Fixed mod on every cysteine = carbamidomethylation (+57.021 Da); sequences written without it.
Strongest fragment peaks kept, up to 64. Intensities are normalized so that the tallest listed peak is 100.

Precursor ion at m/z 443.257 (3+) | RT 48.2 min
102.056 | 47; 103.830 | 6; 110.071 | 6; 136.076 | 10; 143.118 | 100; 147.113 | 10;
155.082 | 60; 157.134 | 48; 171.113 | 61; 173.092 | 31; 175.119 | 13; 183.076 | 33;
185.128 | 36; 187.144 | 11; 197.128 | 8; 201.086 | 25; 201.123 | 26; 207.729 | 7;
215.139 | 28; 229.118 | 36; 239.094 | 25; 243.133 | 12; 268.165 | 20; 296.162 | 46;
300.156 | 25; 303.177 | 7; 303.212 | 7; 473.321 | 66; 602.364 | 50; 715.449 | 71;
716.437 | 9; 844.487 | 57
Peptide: EALAVELEGIRK (0.99)
Modifications: none; Monoisotopic mass: 1326.7507 Da; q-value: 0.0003; Precursor neutral mass: 1326.749 Da; Order taken from the database: E1-A2, L3-V5, G9-I10
Peak annotations:
  102.056 a1
  143.118 AV-CO internal
  147.113 y1
  157.134 AL-CO internal
  171.113 AV internal
  173.092 a2
  183.076 b2-H2O
  185.128 AL internal
  201.086 b2
  201.123 VE-CO internal
  215.139 EL-CO internal
  229.118 VE internal
  243.133 EL internal
  296.162 b3-H2O
  300.156 AVE internal
  303.212 y2
  473.321 y4
  602.364 y5
  715.449 y6
  844.487 y7

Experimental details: organism=Microbacterium sp. Experimental condition: strain: HG3. The digesting enzyme was trypsin. Mass spectrometer: Q Exactive HF.